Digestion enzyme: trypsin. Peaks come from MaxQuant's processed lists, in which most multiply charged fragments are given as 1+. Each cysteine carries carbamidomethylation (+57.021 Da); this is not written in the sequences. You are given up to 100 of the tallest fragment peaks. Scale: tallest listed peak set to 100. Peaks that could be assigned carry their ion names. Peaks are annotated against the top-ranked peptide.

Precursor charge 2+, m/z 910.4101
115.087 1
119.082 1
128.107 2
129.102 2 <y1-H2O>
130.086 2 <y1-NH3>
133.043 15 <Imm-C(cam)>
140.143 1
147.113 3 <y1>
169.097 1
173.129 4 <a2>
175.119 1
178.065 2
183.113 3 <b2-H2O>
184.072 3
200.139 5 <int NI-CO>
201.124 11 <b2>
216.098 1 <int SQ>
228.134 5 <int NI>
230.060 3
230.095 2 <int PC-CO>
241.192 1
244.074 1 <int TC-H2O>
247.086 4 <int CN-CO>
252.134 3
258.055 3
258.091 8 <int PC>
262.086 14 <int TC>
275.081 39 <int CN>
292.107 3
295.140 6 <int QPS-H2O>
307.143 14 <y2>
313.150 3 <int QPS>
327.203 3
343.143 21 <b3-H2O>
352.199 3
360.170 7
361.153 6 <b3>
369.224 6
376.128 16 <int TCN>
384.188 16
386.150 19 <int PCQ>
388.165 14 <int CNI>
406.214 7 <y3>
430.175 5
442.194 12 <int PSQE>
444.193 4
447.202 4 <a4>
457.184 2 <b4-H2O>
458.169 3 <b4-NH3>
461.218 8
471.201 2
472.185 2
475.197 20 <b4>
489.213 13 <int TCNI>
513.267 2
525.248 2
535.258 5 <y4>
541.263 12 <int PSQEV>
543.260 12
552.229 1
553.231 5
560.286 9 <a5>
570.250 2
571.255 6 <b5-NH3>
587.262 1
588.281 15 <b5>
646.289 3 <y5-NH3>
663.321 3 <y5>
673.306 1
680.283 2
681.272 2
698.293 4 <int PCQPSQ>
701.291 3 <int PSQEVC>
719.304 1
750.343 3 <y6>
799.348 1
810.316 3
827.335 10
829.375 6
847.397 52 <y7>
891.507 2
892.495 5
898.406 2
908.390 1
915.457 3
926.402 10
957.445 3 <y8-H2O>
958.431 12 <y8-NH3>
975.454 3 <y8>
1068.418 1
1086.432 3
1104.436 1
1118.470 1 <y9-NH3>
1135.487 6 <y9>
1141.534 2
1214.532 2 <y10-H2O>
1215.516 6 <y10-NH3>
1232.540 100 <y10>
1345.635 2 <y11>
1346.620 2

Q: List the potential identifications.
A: VTCNIPCQPSQEVCK, 99%

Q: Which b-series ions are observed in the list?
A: b2, b3, b4 and b5.